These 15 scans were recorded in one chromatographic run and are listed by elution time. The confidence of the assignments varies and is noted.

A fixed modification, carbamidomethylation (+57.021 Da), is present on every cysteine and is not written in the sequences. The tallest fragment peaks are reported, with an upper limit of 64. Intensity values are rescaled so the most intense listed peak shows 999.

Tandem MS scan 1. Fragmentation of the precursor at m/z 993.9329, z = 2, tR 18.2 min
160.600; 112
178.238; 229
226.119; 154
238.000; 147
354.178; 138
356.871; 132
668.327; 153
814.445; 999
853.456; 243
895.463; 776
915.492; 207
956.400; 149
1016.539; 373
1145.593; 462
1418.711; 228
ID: SAS[Phospho]QDCIETTPGAQEGKK, 0.50 or S[Phospho]ASQDCIETTPGAQEGKK, 0.40
Peak identities for the first candidate:
PGA internal	226.119
PGAQ internal	354.178
y8	814.445
y9	915.492
y10	1016.539
y11	1145.593
y13	1418.711

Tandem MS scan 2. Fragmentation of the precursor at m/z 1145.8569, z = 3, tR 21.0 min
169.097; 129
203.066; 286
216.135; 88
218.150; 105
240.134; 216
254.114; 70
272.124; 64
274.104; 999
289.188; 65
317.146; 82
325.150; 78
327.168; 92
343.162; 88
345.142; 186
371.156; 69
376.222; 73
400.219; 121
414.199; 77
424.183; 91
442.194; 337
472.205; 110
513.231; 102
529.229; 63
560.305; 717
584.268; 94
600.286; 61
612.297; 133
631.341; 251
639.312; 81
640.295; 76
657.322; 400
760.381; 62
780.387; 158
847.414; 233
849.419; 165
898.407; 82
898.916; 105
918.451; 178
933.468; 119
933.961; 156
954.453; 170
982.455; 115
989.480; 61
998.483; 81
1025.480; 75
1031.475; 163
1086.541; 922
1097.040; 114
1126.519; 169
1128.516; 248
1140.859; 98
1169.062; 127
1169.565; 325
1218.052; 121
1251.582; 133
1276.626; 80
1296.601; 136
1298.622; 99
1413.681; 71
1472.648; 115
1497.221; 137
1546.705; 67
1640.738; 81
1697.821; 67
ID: SDAAPAASDSKPSSAEPAPSSKET[Phospho]PAASEAPSSAAK, 0.90
Peak identities:
AP internal	169.097
b2	203.066
SK internal	216.135
y2	218.150
AAP internal	240.134
PSS-H2O internal	254.114
PSS internal	272.124
b3	274.104
y3	289.188
a4	317.146
PAAS internal	327.168
PSSA internal	343.162
b4	345.142
y4	376.222
SKPS internal	400.219
a5	414.199
b5-H2O	424.183
b5	442.194
PSSAE internal	472.205
b6	513.231
y6	560.305
b7	584.268
y7	631.341
y8	760.381
y9	847.414
y18-H3PO4 2+	849.419
y18 2+	898.407
y18 2+ iso1	898.916
y10	918.451
y20-H3PO4 2+	933.468
y20 2+	982.455
y12	1086.541
b24-H3PO4 2+	1126.519
y25-H3PO4 2+	1169.062
y25-H3PO4 2+ iso1	1169.565
y25 2+	1218.052
y27-H3PO4 2+	1276.626
y14-H3PO4	1298.622
b16	1472.648
y32-H3PO4 2+	1497.221
b18	1640.738
y18-H3PO4	1697.821

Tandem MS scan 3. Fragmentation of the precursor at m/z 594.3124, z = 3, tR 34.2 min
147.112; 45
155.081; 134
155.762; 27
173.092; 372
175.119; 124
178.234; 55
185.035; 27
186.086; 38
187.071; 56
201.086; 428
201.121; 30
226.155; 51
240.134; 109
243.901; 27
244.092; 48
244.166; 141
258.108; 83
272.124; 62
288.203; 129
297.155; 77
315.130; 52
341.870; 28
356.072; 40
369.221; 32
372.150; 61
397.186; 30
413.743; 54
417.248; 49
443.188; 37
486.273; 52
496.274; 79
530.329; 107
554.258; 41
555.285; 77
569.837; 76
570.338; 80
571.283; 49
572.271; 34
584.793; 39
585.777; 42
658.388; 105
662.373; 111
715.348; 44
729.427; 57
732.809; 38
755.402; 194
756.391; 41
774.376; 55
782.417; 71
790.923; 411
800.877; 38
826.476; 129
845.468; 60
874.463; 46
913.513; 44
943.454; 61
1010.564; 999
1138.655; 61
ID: AEAGEGQKPSPAQLELR, 0.99
Peak identities:
a2	173.092
y1	175.119
GQ internal	186.086
GE internal	187.071
b2	201.086
KP internal	226.155
GEG internal	244.092
EAG internal	258.108
b3	272.124
y2	288.203
PAQ internal	297.155
EGQ internal	315.130
GEGQ internal	372.150
y7 2+	413.743
y3	417.248
y4	530.329
y10 2+	569.837
y10 2+ iso1	570.338
y5	658.388
y12 2+	662.373
y6	729.427
y14 2+	755.402
y15-NH3 2+	782.417
y15 2+	790.923
y7	826.476
y8	913.513
y9	1010.564
y10	1138.655

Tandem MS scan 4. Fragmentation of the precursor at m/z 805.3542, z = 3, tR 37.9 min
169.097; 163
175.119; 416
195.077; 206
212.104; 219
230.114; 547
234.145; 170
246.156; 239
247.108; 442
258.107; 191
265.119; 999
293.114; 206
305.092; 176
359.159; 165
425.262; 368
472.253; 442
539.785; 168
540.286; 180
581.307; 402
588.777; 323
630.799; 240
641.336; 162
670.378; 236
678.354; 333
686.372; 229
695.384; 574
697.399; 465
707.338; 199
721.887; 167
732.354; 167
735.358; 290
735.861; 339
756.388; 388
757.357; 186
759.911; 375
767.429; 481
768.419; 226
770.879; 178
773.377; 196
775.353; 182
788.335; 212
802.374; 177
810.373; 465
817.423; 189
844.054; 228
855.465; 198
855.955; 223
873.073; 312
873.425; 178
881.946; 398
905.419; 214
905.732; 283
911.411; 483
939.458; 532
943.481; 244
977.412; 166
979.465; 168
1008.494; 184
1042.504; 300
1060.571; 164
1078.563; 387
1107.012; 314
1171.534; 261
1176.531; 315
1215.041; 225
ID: TQESCGIAPLT[Phospho]PSQS[Phospho]PKPEAR, 0.75 or TQESCGIAPLT[Phospho]PS[Phospho]QSPKPEAR, 0.10 or something unlisted, 0.15
Peak identities for the first candidate:
y1	175.119
b2-H2O	212.104
b2	230.114
y2	246.156
SCG internal	305.092
b3	359.159
y4	472.253
y10-H3PO4 2+	539.785
y10-H3PO4 2+ iso1	540.286
y10 2+	588.777
y6	697.399
y13-H3PO4 2+	735.358
y13-H3PO4 2+ iso1	735.861
y14-H3PO4 2+	770.879
y13-H2O 2+	775.353
y18-H3PO4 2+	979.465
y10-H3PO4	1078.563
y10	1176.531

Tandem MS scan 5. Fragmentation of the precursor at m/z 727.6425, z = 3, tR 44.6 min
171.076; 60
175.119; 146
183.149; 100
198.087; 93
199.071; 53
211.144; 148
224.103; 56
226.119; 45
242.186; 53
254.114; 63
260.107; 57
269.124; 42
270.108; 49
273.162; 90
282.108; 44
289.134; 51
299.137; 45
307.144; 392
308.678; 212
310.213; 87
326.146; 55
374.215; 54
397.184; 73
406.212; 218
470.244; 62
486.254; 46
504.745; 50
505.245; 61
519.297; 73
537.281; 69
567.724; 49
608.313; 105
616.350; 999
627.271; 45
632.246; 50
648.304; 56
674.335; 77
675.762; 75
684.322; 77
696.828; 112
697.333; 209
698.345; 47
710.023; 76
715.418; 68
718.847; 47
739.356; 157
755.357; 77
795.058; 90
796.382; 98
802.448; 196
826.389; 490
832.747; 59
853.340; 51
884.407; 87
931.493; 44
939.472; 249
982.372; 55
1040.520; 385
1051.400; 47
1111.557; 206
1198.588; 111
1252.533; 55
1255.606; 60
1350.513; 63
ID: LKEDS[Phospho]EAES[Phospho]TESVPLVCK, 0.80 or LKEDS[Phospho]EAEST[Phospho]ESVPLVCK, 0.15
Peak identities for the first candidate:
b2	242.186
y2-H2O	289.134
y2	307.144
y5 2+	308.678
VPL internal	310.213
y3	406.212
PLVC internal	470.244
b4	486.254
y4	519.297
y5	616.350
b6-H3PO4	684.322
y6	715.418
b7-H3PO4	755.357
y7	802.448
b7	853.340
b8-H3PO4	884.407
y8	931.493
b8	982.372
b9-H3PO4	1051.400
Probable co-eluting peptide: AGAGSATLSMAYAGAR/2 at m/z 727.86, with y1 175.119, y4 374.215, y5 537.281, y6 608.313, y7 739.356, y8 826.389, y9 939.472, y10 1040.520, y11 1111.557, y12 1198.588, y13 1255.606

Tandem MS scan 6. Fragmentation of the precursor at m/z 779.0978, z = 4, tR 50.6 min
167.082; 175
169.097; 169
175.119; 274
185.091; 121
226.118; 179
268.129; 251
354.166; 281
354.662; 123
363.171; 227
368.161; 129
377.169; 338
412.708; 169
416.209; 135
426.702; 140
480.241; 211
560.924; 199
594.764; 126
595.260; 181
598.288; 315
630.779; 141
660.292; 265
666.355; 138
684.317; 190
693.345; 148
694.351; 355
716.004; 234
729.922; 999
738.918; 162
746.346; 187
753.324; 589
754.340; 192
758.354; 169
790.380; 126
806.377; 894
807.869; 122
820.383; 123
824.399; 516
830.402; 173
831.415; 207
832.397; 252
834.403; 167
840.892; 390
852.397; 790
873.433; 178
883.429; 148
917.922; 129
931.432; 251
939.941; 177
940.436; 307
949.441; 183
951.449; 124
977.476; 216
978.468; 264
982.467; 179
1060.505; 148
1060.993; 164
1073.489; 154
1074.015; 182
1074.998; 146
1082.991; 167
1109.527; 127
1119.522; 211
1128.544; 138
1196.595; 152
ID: EGTGRDHVPSTPTS[Phospho]PFGDSMESSTELRR, 0.85 or something unlisted, 0.15
Peak identities:
y1	175.119
b7-H2O 2+	368.161
b7 2+	377.169
b8 2+	426.702
y10 2+	598.288
y12 2+	684.317
b7	753.324
y14 2+	806.377
a8	824.399
y15-H3PO4 2+	840.892
b8	852.397
b9-H2O	931.432
y17-H3PO4 2+	939.941
y17-H3PO4 2+ iso1	940.436
b9	949.441
b11-H2O	1119.522

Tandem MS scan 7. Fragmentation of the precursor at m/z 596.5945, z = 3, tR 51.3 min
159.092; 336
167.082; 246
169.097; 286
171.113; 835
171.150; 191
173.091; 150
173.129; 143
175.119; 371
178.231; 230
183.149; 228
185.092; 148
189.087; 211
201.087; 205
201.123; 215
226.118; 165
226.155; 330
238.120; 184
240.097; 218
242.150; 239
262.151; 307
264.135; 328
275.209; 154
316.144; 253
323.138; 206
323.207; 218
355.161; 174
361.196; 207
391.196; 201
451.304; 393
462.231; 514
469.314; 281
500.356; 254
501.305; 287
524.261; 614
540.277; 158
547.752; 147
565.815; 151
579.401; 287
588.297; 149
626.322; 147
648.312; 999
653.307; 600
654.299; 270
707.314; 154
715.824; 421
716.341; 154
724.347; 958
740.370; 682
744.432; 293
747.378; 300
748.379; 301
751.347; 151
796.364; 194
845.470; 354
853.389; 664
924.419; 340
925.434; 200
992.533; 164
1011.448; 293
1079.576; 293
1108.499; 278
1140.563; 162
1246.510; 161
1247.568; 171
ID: VAAPSSS[Phospho]PSAEAEYWR, 0.60 or VAAPS[Phospho]SSPSAEAEYWR, 0.20 or VAAPSS[Phospho]SPSAEAEYWR, 0.15
Peak identities for the first candidate:
immonium W	159.092
b2	171.113
y1	175.119
b3	242.150
y2	361.196
y3	524.261
y4	653.307
y5-NH3	707.314
y5	724.347
y6	853.389
y7	924.419
y8	1011.448
y9	1108.499
b13-H2O	1246.510

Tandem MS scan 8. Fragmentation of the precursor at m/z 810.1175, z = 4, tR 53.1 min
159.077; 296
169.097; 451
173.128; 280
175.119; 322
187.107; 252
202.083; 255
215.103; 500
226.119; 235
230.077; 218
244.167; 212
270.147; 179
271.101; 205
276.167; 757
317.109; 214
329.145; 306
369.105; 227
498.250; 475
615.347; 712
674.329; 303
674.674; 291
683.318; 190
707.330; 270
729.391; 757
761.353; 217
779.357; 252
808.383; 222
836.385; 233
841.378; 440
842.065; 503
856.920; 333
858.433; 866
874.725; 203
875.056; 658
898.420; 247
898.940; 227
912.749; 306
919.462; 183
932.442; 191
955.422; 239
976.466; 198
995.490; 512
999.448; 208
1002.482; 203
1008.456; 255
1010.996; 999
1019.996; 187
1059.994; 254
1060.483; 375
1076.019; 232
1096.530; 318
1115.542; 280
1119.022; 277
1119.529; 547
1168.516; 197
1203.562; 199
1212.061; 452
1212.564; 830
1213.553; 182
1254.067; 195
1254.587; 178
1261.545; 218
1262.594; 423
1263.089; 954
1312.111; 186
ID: VDNSSLTGESEPQTRS[Phospho]PEFTHENPLETR, 0.40 or VDNSSLTGESEPQT[Phospho]RSPEFTHENPLETR, 0.40 or VDNSSLTGES[Phospho]EPQTRSPEFTHENPLETR, 0.05
Peak identities for the first candidate:
y1	175.119
a2	187.107
b2	215.103
y2	276.167
DNS internal	317.109
b3	329.145
y8 2+	498.250
y5	615.347
y6	729.391
y7	858.433
y22 3+	874.725
y8	995.490
y26 3+	1008.456
y17-H3PO4 2+	1010.996
y17 2+	1059.994
y9	1096.530
y19-H3PO4 2+	1119.022
y19-H3PO4 2+ iso1	1119.529
y21-H3PO4 2+	1212.061
y21-H3PO4 2+ iso1	1212.564
y22-H3PO4 2+	1262.594
y22-H3PO4 2+ iso1	1263.089

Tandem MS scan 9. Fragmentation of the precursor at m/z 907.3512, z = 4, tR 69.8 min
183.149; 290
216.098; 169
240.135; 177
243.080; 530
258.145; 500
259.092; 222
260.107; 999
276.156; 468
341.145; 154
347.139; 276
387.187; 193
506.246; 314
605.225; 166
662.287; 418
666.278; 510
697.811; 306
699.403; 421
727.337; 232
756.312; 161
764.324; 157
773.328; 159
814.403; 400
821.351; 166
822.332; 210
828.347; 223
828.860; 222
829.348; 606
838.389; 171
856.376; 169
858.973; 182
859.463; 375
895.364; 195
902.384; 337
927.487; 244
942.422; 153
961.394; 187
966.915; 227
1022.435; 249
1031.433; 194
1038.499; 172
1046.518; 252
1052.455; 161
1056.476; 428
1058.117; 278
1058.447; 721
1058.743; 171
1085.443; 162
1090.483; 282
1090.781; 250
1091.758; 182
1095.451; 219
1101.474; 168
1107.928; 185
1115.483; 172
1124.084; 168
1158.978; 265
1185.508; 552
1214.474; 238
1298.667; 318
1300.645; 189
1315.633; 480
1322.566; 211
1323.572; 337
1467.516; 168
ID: MQSIARDS[Phospho]DEGS[Phospho]EEEFFDAHENLYCTEEK, 0.85 or something unlisted, 0.15
Peak identities:
b2-NH3	243.080
y2-H2O	258.145
b2	260.107
y2	276.156
b3	347.139
y3-H2O	387.187
y4	506.246
y5	666.278
y13 2+	828.347
y6	829.348
y7	942.422
y8	1056.476
y17 2+	1095.451
b10-H3PO4	1115.483
y9	1185.508
y10	1322.566
y10 iso1	1323.572

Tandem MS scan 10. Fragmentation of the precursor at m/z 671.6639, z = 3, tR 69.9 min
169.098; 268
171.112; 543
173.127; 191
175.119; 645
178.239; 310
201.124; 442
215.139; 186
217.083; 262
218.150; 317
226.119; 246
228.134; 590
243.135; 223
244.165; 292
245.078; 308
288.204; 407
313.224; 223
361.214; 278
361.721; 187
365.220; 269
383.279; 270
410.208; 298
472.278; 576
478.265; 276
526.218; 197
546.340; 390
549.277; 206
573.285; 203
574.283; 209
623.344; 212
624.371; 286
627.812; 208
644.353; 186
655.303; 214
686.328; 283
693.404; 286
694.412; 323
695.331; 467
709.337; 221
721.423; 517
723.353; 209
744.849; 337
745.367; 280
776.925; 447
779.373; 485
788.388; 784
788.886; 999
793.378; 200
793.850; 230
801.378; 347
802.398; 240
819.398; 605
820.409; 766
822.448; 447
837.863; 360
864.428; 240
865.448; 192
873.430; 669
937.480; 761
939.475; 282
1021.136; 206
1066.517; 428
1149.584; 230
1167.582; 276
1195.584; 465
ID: RLIYFEDEQPPTLS[Phospho]PK, 0.95
Peak identities:
y2	244.165
y7-H3PO4 2+	361.214
b3	383.279
y7 2+	410.208
b4	546.340
y6-H3PO4	624.371
b11-NH3 2+	686.328
b5	693.404
y7-H3PO4	721.423
b12 2+	745.367
y7-H2O	801.378
y7	819.398
b6	822.448
b7	937.480
b8	1066.517

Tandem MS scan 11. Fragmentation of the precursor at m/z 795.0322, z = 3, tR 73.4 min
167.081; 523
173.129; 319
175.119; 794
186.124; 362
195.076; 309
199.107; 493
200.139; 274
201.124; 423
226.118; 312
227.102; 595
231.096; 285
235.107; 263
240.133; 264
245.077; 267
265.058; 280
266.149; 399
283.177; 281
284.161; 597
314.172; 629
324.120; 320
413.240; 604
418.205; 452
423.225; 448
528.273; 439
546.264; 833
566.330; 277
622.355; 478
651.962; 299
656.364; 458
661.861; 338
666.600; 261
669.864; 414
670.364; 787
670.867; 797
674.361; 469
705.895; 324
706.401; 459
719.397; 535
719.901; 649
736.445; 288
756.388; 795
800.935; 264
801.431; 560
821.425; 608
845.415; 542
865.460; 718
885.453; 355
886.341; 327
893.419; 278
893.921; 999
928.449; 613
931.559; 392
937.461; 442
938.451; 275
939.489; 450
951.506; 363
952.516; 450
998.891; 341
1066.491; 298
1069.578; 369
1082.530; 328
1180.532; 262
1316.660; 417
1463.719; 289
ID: LSTEPS[Phospho]PEFSNYSEIAKFEK, 0.45 or LSTEPSPEFSNY[Phospho]SEIAKFEK, 0.20 or LSTEPSPEFS[Phospho]NYSEIAKFEK, 0.20 or LST[Phospho]EPSPEFSNYSEIAKFEK, 0.05 or something unlisted, 0.10
Peak identities for the first candidate:
a2	173.129
b2	201.124
b3-H2O	284.161
y3	423.225
b5	528.273
y5	622.355
y8	951.506

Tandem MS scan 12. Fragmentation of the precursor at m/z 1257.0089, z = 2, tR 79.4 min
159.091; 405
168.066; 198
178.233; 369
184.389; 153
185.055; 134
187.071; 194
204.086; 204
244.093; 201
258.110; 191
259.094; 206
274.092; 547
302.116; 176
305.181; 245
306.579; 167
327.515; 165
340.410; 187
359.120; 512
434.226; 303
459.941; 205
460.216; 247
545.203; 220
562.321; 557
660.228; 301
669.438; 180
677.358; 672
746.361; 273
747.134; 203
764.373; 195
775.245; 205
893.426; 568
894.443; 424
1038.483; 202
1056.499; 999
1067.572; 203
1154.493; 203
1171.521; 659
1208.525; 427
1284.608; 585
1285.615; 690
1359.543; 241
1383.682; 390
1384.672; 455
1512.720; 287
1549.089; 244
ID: ADGDWDDQEVLDYFS[Phospho]DKESAK, 0.99
Peak identities:
immonium W	159.091
b2	187.071
b3	244.093
QE internal	258.110
DW internal	302.116
y3	305.181
b4	359.120
y4	434.226
b5	545.203
y5	562.321
b6	660.228
y6	677.358
y7-H3PO4	746.361
b7	775.245
y8-H3PO4	893.426
y9-H3PO4	1056.499
y9	1154.493
y10-H3PO4	1171.521
y11-H3PO4	1284.608
y11-H3PO4 iso1	1285.615
b12	1359.543
y12-H3PO4	1383.682
y13-H3PO4	1512.720

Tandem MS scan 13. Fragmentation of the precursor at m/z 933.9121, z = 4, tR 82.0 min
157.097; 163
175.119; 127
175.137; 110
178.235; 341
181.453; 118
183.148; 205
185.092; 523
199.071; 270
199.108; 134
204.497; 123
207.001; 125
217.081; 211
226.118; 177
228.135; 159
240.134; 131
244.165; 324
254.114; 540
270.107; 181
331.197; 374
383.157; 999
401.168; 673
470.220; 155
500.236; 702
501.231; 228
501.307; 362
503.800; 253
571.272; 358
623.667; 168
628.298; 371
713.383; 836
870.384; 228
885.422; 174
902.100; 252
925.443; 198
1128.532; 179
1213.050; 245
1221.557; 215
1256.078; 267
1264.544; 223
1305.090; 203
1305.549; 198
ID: [Acetyl]-AASEVAGLGAGT[Phospho]PSPSESSALCASKSDES[Phospho]LPDGLSPK, 0.15 or [Acetyl]-AASEVAGLGAGTPS[Phospho]PSESSALCASKSDES[Phospho]LPDGLSPK, 0.15 or [Acetyl]-AASEVAGLGAGT[Phospho]PSPSESSALCASKS[Phospho]DESLPDGLSPK, 0.05 or [Acetyl]-AASEVAGLGAGTPS[Phospho]PSESSALCASKS[Phospho]DESLPDGLSPK, 0.05 or something unlisted, 0.60
Peak identities for the first candidate:
a2	157.097
b2	185.092
SE-H2O internal	199.071
SE internal	217.081
VAG internal	228.135
y2	244.165
b3-H2O	254.114
PDG internal	270.107
y3	331.197
b4-H2O	383.157
b4	401.168
b5	500.236
y5	501.307
b6	571.272
b7	628.298
y7	713.383

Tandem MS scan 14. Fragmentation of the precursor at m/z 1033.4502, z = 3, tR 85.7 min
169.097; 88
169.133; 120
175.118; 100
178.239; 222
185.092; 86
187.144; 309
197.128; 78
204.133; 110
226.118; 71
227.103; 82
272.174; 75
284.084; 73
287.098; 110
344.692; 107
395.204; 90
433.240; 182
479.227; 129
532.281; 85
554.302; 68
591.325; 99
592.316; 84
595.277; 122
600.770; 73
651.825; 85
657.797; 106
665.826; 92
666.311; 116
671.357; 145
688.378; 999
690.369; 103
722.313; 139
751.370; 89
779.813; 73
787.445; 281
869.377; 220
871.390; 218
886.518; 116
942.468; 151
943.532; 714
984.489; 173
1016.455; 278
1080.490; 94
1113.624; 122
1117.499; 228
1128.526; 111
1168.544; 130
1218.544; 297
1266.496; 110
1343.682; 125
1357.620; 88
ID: SQRIS[Phospho]DSDIS[Phospho]DYEVDDGIGVVPPVGYR, 0.35 or S[Phospho]QRISDSDIS[Phospho]DYEVDDGIGVVPPVGYR, 0.30 or SQRISDS[Phospho]DIS[Phospho]DYEVDDGIGVVPPVGYR, 0.25
Peak identities for the first candidate:
VP-CO internal	169.133
y1	175.118
VP internal	197.128
y6 2+	344.692
y3	395.204
b5-H3PO4	554.302
y5	591.325
y6-NH3	671.357
y6	688.378
b13-H3PO4 2+	779.813
y7	787.445
b8-H3PO4	871.390
y8	886.518
y9	943.532
b11-H3PO4	1266.496
y13	1343.682

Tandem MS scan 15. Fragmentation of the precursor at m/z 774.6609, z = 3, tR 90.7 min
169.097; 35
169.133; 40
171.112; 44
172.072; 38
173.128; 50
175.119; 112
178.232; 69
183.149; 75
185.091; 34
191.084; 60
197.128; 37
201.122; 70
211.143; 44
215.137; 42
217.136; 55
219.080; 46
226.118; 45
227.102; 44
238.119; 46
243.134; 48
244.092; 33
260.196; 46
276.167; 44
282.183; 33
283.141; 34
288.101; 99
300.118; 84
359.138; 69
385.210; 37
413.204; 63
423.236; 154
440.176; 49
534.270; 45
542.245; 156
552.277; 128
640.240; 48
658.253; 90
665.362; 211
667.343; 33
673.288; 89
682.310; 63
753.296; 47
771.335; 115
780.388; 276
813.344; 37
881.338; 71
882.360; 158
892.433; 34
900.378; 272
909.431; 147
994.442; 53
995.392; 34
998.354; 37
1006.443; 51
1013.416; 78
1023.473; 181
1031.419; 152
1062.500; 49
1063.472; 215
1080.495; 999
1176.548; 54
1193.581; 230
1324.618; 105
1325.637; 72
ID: SMS[Phospho]APSDLEMIGNEDLEFTR, 0.60 or SMSAPS[Phospho]DLEMIGNEDLEFTR, 0.35
Peak identities for the first candidate:
AP internal	169.097
IG internal	171.112
GN internal	172.072
y1	175.119
PS internal	185.091
a2	191.084
LE-CO internal	215.137
b2	219.080
LE internal	243.134
NE internal	244.092
y2	276.167
b3-H3PO4	288.101
PSD internal	300.118
b4-H3PO4	359.138
PSDL internal	413.204
y3	423.236
y4-H2O	534.270
PSDLE internal	542.245
y4	552.277
b7-H3PO4	658.253
y5	665.362
PSDLEM internal	673.288
b8-H3PO4	771.335
y6	780.388
b9-H3PO4	900.378
y7	909.431
b9	998.354
y8-NH3	1006.443
y8	1023.473
b10-H3PO4	1031.419
y9-NH3	1063.472
y9	1080.495
y10-NH3	1176.548
y10	1193.581
y11	1324.618

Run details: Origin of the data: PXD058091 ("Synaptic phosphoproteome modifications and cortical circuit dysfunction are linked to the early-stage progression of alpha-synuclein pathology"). The sample was obtained from Mus musculus. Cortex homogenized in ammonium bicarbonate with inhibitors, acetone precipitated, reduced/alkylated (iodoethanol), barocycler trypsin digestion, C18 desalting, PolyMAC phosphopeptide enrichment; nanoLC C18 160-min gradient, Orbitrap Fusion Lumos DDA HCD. Experimental condition: strain: C57; material: sensorimotor cortex homogenate; treatment: alpha-synuclein preformed fibrils; time: 3 months post-injection; extract: phosphopeptide enrichment (PolyMAC). Enzyme used for proteolysis: trypsin. Instrument = Orbitrap Fusion Lumos; fragmentation = HCD.